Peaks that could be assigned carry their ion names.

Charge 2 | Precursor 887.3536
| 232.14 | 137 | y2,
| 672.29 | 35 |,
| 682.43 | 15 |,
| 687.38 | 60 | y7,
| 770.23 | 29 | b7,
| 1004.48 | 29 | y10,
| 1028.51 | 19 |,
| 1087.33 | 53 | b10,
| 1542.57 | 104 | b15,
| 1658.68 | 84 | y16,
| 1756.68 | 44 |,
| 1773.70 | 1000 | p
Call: DAEDAMDAMDGAVLDGR with a sodium ion in place of a proton (+21.982 Da); the site is not settled
Certainty: possible

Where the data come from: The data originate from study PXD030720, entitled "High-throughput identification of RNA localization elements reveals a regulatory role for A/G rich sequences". The analysed material came from Mus musculus. Sample conditions: material: RNA pull-down eluate from differentiated neuronal cell lysate; extract: desthiobiotinylated RNA affinity purification. The protease here was trypsin. The experiment used Q Exactive HF as its mass spectrometer. Processing: isotope clusters collapsed and converted to charge 1; other peaks left as measured.